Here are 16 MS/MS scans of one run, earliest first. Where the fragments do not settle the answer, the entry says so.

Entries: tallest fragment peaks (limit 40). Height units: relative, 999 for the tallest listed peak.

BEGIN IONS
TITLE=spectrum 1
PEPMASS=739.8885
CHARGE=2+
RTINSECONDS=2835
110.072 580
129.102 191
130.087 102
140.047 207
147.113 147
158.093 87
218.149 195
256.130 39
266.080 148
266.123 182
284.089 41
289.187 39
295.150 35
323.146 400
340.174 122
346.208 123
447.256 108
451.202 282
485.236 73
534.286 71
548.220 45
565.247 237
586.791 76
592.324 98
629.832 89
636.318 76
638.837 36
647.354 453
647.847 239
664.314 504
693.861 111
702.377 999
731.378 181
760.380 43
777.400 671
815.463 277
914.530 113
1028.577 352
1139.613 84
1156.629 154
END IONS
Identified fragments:
* 147.113 = y1 +K
* 218.149 = y2 +A
* 289.187 = y3 +A
* 346.208 = y4 +G
* 447.256 = y5 +T
* 534.286 = y6 +S
* 702.377 = y8 +PA
* 815.463 = y9 +I
* 914.530 = y10 +V
* 1028.577 = y11 +N
* 1156.629 = y12 +Q
* 647.354 = y13^2 +H
* 323.146 = b3 +(cam)-GAH
* 451.202 = b4 +Q
* 565.247 = b5 +N
* 664.314 = b6 +V
* 777.400 = b7 +I
* 129.102 = y1-18
* 130.087 = y1-17
* 1139.613 = y12-17
* 638.837 = y13-17^2
* 548.220 = b5-17
* 760.380 = b7-17
* 586.791 = b12-18^2
* 158.093 = a2
* 295.150 = a3
* 636.318 = a6
* 731.378 = prec-17^2
* 256.130 = internal-PAS
* 266.123 = internal-HQ
* 485.236 = internal-PASTGA
* 110.072 = imm H
Possible peptides:
  (cam)-GAHQNVIPASTGAAK (likely)

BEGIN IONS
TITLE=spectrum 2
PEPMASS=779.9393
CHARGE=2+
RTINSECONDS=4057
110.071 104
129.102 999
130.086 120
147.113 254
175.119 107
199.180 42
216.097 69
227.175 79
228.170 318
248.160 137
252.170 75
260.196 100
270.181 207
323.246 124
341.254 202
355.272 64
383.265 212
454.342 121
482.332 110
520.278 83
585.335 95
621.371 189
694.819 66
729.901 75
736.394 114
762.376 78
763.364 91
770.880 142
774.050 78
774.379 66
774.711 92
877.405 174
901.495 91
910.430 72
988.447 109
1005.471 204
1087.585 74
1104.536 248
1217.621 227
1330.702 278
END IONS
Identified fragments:
* 147.113 = y1 +K
* 260.196 = y2 +L
* 520.278 = y4 +EM
* 763.364 = y6 +QD
* 877.405 = y7 +N
* 1005.471 = y8 +Q
* 1104.536 = y9 +V
* 1217.621 = y10 +L
* 1330.702 = y11 +L
* 729.901 = y12^2 +K
* 228.170 = b2 +VK
* 341.254 = b3 +L
* 454.342 = b4 +L
* 129.102 = y1-18
* 130.086 = y1-17
* 988.447 = y8-17
* 323.246 = b3-18
* 199.180 = internal-LL-28
* 227.175 = internal-LL
* 355.272 = internal-KLL
Possible peptides:
  VKLLVQNQDEMLK at M+1 (confident)
Elemental formula: C68H120N18O21S
Explained intensity: 64%
Bond coverage: 10 of 12

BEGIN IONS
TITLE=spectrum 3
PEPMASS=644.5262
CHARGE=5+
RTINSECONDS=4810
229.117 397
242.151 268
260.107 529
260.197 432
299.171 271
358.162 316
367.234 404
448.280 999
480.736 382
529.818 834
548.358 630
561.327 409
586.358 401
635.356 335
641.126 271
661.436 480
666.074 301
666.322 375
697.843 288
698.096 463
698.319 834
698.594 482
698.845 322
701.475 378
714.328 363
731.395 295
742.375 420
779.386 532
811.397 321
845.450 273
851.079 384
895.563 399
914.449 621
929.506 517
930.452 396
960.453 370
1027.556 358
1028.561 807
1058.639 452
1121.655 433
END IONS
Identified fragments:
* 548.358 = y4
* 661.436 = y5 +I
* 895.563 = y7 +PH
* 448.280 = y7^2
* 1121.655 = y9 +PE
* 561.327 = y9^2
* 242.151 = b2 +QI
* 299.171 = b3 +G
Possible peptides:
  QIGIQQSQGWQHYMHHHPEPHIILFR at M+1 (possible)

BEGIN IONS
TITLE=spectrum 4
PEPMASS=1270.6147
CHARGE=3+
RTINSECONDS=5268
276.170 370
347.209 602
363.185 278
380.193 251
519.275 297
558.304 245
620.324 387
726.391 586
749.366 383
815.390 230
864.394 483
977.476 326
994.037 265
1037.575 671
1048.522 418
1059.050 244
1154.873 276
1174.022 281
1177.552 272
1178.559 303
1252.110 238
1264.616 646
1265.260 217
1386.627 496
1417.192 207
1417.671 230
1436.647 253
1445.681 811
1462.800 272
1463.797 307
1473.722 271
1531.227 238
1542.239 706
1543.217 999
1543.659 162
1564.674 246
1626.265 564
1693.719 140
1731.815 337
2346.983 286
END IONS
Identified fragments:
* 363.185 = y3 +ESK
* 519.275 = y5 +GV
* 620.324 = y6 +T
* 749.366 = y7 +E
* 864.394 = y8 +D
* 977.476 = y9 +I
* 1048.522 = y10 +A
* 1177.552 = y11 +E
* 1564.674 = y14 +EEE
* 1693.719 = y15 +E
* 1174.022 = y21^2
* 1386.627 = y25^2
* 1542.239 = y28^2 +PTI
* 1626.265 = y30^2 +PA
* 1731.815 = y32^2 +PN
* 1154.873 = y32^3
* 1178.559 = y33^3 +A
* 276.170 = b2 +FK
* 347.209 = b3 +A
* 558.304 = b5 +PN
* 726.391 = b7 +PA
* 1037.575 = b10 +PTI
* 1462.800 = b14
* 994.037 = b19^2
* 1252.110 = b23^2
* 1264.616 = prec-17^3
* 380.193 = internal-APNP
* 1463.797 = b14 iso1
Possible peptides:
  FKAPNPAPTIPEAKPAVEQEEEEEEAIDETGVESK at M+1 (confident)
Elemental formula: C165H258N40O63
Explained intensity: 72%
Bond coverage: 18 of 34

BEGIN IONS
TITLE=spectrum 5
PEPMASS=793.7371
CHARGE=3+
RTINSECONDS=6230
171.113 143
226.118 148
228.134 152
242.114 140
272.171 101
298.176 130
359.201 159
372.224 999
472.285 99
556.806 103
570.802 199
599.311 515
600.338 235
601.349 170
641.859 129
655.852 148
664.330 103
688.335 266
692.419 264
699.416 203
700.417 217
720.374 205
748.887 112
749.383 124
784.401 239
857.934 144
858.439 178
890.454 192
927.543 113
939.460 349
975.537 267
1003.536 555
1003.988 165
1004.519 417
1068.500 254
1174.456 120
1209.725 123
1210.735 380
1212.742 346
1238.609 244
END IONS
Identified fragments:
* 372.224 = y4
* 664.330 = y6 +YE
* 939.460 = y9 +GAF
* 1068.500 = y10 +E
* 1238.609 = y12 +GI
* 688.335 = y13^2 +H
* 890.454 = b7
* 1003.536 = b8 +I
* 570.802 = b9^2 +H
* 599.311 = b10^2 +G
* 655.852 = b11^2 +I
* 720.374 = b12^2 +E
* 748.887 = b13^2 +G
* 784.401 = b14^2 +A
* 857.934 = b15^2 +F
* 1003.988 = b17^2 +YE
* 975.537 = a8
* 171.113 = internal-GI
* 226.118 = internal-PGA
* 298.176 = internal-PSL
* 749.383 = b13^2 iso1
* 858.439 = b15^2 iso1
Possible peptides:
  WRYPSLSIHGIEGAFYEPGAK at M+1 (confident)
Elemental formula: C112H160N28O30
Explained intensity: 62%
Bond coverage: 10 of 20

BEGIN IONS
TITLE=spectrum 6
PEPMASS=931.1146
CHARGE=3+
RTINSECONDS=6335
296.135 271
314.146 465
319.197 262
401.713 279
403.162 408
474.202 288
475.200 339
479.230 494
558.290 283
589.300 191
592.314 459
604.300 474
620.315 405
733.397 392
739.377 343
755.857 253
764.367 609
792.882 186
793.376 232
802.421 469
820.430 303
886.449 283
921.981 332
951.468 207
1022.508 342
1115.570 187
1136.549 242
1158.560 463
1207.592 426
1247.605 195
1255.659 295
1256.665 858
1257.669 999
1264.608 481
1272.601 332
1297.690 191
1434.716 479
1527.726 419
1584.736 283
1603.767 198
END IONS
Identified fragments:
* 319.197 = y3 +TAK
* 479.230 = y4 +C(cam)
* 592.314 = y5 +L
* 739.377 = y6 +F
* 886.449 = y7 +F
* 1158.560 = y10 +GSQ
* 1272.601 = y11 +N
* 1527.726 = y14 +PGT
* 764.367 = y14^2
* 1584.736 = y15 +G
* 792.882 = y15^2
* 296.135 = b2 +H(cam)T
* 620.315 = b6
* 733.397 = b7 +L
* 820.430 = b8 +S
* 951.468 = b9 +M
* 1022.508 = b10 +A
* 1136.549 = b11 +N
* 1207.592 = b12 +A
* 604.300 = b12^2
* 1264.608 = b13 +G
* 755.857 = y14-17^2
* 802.421 = b8-18
* 401.713 = b8-18^2
* 314.146 = internal-ANAG
Possible peptides:
  H(cam)TGPGILSMANAGPGTNGSQFFLC(cam)TAK (possible)
  (cam)-HTGPGILSMANAGPGTNGSQFFLC(cam)TAK (unlikely)
These differ only in where the modification sits.

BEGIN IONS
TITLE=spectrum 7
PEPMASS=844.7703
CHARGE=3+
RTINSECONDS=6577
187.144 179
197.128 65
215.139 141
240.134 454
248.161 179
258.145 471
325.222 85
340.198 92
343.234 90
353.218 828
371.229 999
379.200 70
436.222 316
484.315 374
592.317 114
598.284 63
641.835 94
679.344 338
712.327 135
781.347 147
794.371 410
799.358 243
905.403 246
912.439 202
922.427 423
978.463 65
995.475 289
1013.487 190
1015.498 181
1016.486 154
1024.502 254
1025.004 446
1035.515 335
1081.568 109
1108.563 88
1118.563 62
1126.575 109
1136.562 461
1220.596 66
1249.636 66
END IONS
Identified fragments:
* 248.161 = y2 +TK
* 379.200 = y3 +M
* 436.222 = y4 +G
* 592.317 = y6 +GV
* 679.344 = y7 +S
* 794.371 = y8 +D
* 922.427 = y9 +Q
* 1035.515 = y10 +I
* 1136.562 = y11 +T
* 1249.636 = y12 +L
* 215.139 = b2 +IT
* 905.403 = y9-17
* 197.128 = b2-18
* 187.144 = a2
* 340.198 = internal-PNK
Possible peptides:
  ITLIPNKE(co2)ENSLTIQDSGVGMTK (unlikely)
  ITLIPNKEE(co2)NSLTIQDSGVGMTK (unlikely)
These differ only in where the modification sits.

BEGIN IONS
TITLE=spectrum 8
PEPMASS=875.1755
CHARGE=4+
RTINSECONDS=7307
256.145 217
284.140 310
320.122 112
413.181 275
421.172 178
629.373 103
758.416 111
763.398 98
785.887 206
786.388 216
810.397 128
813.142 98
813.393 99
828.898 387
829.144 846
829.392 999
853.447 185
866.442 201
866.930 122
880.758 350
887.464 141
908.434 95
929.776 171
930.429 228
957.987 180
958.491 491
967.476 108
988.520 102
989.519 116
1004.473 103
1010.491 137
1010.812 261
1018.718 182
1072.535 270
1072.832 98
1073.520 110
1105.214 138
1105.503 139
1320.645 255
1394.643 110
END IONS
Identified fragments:
* 629.373 = y6
* 758.416 = y7 +E
* 887.464 = y8 +E
* 785.887 = y14^2
* 1320.645 = y22^2
* 880.758 = y22^3
* 929.776 = y23^3 +M(ox)
* 967.476 = y24^3 +I
* 1010.491 = y25^3 +E
* 828.898 = y27^4 +PW
* 786.388 = y14^2 iso1
* 829.144 = y27^4 iso1
* 829.392 = y27^4 iso2
Possible peptides:
  ALPWEIM(ox)PDLYFYRDPEEAEKEEQAALAR at M+1 (likely)
  ALPW(ox)EIMPDLYFYRDPEEAEKEEQAALAR at M+1 (unlikely)
These differ only in where the modification sits.

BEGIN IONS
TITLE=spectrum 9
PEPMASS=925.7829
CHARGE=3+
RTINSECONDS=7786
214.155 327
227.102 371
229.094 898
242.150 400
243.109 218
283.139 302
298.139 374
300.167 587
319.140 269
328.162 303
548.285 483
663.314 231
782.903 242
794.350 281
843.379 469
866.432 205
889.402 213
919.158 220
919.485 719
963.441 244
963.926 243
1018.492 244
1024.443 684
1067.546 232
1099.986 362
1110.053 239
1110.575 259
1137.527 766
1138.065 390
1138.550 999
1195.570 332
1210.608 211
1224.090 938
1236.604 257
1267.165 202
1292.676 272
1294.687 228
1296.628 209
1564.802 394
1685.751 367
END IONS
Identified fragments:
* 548.285 = y5
* 663.314 = y6 +D
* 794.350 = y7 +M
* 1024.443 = y9 +TE
* 1137.527 = y10 +L
* 1236.604 = y11 +V
* 1138.065 = y22^2
* 1195.570 = y23^2 +D
* 1224.090 = y24^2 +G
* 229.094 = b3 +GGN
* 328.162 = b4 +V
* 1296.628 = b15
* 300.167 = a4
* 243.109 = internal-GGGA
Possible peptides:
  GGNVGDGGGAADRVINQVLTEMDGMNVK at M+1 (probable)
Elemental formula: C112H188N36O42S2
Explained intensity: 43%
Bond coverage: 11 of 27

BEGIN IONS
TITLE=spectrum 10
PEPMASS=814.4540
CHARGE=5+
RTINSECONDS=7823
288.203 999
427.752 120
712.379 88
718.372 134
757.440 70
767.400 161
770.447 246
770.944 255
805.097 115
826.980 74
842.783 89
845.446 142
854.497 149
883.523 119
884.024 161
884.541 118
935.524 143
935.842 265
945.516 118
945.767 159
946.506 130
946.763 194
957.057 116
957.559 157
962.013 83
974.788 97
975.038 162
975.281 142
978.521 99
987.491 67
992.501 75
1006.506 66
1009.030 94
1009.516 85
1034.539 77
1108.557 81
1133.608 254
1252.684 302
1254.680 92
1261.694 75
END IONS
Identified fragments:
* 288.203 = y2 +IR
* 770.447 = y12^2
* 826.980 = y13^2 +I
* 883.523 = y14^2 +L
* 957.057 = y15^2 +F
* 935.524 = y24^3
* 1034.539 = b9
* 1133.608 = b10 +V
* 1261.694 = b11 +K
* 718.372 = b20^3
* 767.400 = b21^3 +F
* 805.097 = b22^3 +L
* 842.783 = b23^3 +I
* 1254.680 = b23-18^2
* 770.944 = y12^2 iso1
* 884.024 = y14^2 iso1
* 957.559 = y15^2 iso1
Possible peptides:
  AVIFDRFQGVKPDVVGEGTHFLIPWVQRPIIFDIR at M+3 (possible)

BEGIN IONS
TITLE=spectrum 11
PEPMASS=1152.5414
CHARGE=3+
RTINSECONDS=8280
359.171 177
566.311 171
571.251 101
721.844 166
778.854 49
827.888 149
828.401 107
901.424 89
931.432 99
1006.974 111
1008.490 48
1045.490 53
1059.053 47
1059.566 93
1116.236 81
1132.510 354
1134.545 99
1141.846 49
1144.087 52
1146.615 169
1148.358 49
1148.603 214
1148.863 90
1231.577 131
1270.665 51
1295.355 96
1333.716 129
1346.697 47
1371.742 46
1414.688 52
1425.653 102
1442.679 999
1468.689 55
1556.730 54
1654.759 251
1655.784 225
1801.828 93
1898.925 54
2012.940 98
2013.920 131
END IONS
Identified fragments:
* 566.311 = y4
* 931.432 = y7 +SYD
* 1045.490 = y8 +N
* 1132.510 = y9 +S
* 1231.577 = y10 +V
* 1556.730 = y13 +NPN
* 778.854 = y13^2
* 1442.679 = b11
* 721.844 = b11^2
* 1654.759 = b13 +PD
* 827.888 = b13^2
* 1898.925 = b15 +PF
* 2012.940 = b16 +N
* 1006.974 = b16^2
* 1425.653 = b11-17
* 359.171 = internal-PFN
* 571.251 = internal-PDPFN
Possible peptides:
  YPLC(cam)IRPFYTMPDPFNPNVSNSYDMFIR at M+1 (likely)
  YPLC(cam)IRPFYTMPDPFNPN(deam)VSNSYDMFIR (unlikely)
  YPLC(cam)IRPFYTMPDPFN(deam)PNVSNSYDMFIR (unlikely)
A deamidated peptide is hard to tell from a heavier isotope of the unmodified one.

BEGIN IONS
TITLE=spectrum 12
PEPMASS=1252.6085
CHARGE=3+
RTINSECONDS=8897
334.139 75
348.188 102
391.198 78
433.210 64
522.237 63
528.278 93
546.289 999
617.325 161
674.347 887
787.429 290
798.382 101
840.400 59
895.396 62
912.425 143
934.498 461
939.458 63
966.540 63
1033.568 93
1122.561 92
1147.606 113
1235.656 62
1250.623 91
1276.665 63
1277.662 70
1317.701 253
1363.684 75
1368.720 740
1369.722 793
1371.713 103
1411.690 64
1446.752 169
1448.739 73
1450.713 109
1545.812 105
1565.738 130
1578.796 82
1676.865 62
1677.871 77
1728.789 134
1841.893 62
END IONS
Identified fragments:
* 348.188 = y4
* 546.289 = y6 +PT
* 617.325 = y7 +A
* 674.347 = y8 +G
* 787.429 = y9 +I
* 934.498 = y10 +F
* 1033.568 = y11 +V
* 1147.606 = y12 +N
* 1363.684 = y14 +SE
* 1450.713 = y15 +S
* 1565.738 = y16 +D
* 1841.893 = y18 +LY
* 391.198 = b3 +DKF
* 798.382 = b6 +PYF
* 912.425 = b7 +N
* 1122.561 = b9 +PI
* 1250.623 = b10 +Q
* 1578.796 = b13 +TQV
* 528.278 = y6-18
* 895.396 = b7-17
* 522.237 = internal-PYFN
Possible peptides:
  DKFPYFNPIQTQVFSTLYDSSENVFIGAPTGSGK at M+1 (probable)
  DKFPYFNPIQTQ(deam)VFSTLYDSSENVFIGAPTGSGK (unlikely)
A deamidated peptide is hard to tell from a heavier isotope of the unmodified one.
Elemental formula: C173H252N40O54
Explained intensity: 58%
Bond coverage: 18 of 33

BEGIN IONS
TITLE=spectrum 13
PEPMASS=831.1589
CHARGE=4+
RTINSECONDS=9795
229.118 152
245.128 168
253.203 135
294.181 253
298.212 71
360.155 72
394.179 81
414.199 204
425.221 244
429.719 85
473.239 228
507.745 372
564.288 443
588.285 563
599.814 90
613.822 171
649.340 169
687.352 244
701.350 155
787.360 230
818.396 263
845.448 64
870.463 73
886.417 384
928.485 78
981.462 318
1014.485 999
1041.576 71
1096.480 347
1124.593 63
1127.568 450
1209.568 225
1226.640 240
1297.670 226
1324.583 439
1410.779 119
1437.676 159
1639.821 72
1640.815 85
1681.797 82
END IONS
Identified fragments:
* 294.181 = y2 +FK
* 425.221 = y3 +M
* 588.285 = y4 +Y
* 687.352 = y5 +V
* 818.396 = y6 +M
* 981.462 = y7 +Y
* 1096.480 = y8 +D
* 1209.568 = y9 +L
* 1324.583 = y10 +D
* 1437.676 = y11 +I
* 1681.797 = y13 +PF
* 787.360 = b7
* 394.179 = b7^2
* 886.417 = b8 +V
* 1014.485 = b9 +Q
* 507.745 = b9^2
* 1127.568 = b10 +I
* 564.288 = b10^2
* 1226.640 = b11 +V
* 613.822 = b11^2
* 1297.670 = b12 +A
* 649.340 = b12^2
* 1639.821 = b15 +IND
* 229.118 = internal-ID
* 245.128 = internal-PF
* 360.155 = internal-DPF
* 414.199 = internal-AIND
* 473.239 = internal-DPFI
* 701.350 = internal-PFIDLD
* 1640.815 = b15 iso1
Possible peptides:
  ASLERDDVQIVAINDPFIDLDYMVYMFK at M+1 (likely)
  ASLERDDVQIVAIN(deam)DPFIDLDYMVYMFK (unlikely)
A deamidated peptide is hard to tell from a heavier isotope of the unmodified one.

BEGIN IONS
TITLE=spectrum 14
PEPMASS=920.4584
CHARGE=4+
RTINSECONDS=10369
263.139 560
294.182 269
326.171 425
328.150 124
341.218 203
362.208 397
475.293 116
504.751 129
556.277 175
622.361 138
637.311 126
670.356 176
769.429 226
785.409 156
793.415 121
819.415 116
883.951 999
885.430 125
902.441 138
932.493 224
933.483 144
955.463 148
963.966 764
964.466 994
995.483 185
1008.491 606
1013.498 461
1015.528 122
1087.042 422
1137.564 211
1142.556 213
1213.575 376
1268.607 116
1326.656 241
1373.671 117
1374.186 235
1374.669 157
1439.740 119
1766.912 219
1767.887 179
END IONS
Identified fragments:
* 294.182 = y2 +FK
* 637.311 = y5 +VDE
* 793.415 = y6 +R
* 995.483 = y8 +SD
* 1142.556 = y9 +F
* 1213.575 = y10 +A
* 1326.656 = y11 +I
* 1439.740 = y12 +I
* 1766.912 = y15 +PTE
* 883.951 = y15^2
* 963.966 = y16^2 +C(cam)
* 1013.498 = y17^2 +V
* 1087.042 = y18^2 +F
* 1137.564 = y19^2 +T
* 1268.607 = y21^2 +DF
* 1373.671 = y23^2 +PL
* 263.139 = b2 +YV
* 362.208 = b3 +V
* 475.293 = b4 +L
* 622.361 = b5 +F
* 769.429 = b6 +F
* 932.493 = b7 +Y
* 955.463 = y16-17^2
* 326.171 = internal-PLD
* 328.150 = internal-PTE
* 964.466 = y16^2 iso1
Possible peptides:
  YVVLFFYPLDFTFVC(cam)PTEIIAFSDRVDEFK at M+1 (confident)
Elemental formula: C179H253N35O47S
Explained intensity: 76%
Bond coverage: 20 of 29

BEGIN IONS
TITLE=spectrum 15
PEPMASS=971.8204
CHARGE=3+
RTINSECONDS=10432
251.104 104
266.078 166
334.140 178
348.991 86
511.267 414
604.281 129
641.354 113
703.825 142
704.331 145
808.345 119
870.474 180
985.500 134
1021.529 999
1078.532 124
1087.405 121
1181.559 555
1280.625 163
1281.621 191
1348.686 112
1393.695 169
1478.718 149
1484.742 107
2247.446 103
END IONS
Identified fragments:
* 1021.529 = y8
* 511.267 = y8^2
* 1181.559 = y9 +C(cam)
* 1280.625 = y10 +V
* 808.345 = b6
* 1281.621 = y10 iso1
Possible peptides:
  ANWC(cam)YINATLQALLVC(cam)PPFFNLMR at M+1 (possible)

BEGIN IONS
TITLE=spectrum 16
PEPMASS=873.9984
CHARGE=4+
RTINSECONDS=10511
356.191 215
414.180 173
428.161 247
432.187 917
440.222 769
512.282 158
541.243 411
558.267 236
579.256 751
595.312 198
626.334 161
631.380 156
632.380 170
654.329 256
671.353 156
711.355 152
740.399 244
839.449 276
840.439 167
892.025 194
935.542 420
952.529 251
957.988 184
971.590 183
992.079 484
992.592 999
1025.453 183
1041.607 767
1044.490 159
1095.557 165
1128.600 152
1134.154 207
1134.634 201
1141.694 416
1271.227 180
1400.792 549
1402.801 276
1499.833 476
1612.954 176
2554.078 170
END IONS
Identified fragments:
* 631.380 = y6
* 971.590 = y9 +NIL
* 1141.694 = y11 +GL
* 1400.792 = y13 +MQ
* 1499.833 = y14 +V
* 1612.954 = y15 +I
* 892.025 = y17^2 +GI
* 935.542 = y18^2 +S
* 992.079 = y19^2 +I
* 1041.607 = y20^2 +V
* 1134.154 = y22^2 +NA
* 558.267 = b6
* 671.353 = b7 +I
* 839.449 = b9 +PA
* 952.529 = b10 +I
* 1402.801 = y28-17^2
* 428.161 = b5-17
* 541.243 = b6-17
* 654.329 = b7-17
* 356.191 = internal-AGNI
* 632.380 = y6 iso1
Possible peptides:
  AMAGNIIPAIATTNAVISGIIVMQGLNILAGKLDK at M+1 (probable)
Elemental formula: C155H271N41O45S2
Explained intensity: 52%
Bond coverage: 15 of 34

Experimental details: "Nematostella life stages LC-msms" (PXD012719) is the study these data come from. The sample was prepared from Nematostella vectensis. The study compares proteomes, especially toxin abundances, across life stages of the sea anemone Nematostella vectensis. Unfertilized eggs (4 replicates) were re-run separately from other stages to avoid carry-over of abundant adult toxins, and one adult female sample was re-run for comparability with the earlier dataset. Digestion enzyme: trypsin. Run on Q Exactive, fragmented with HCD.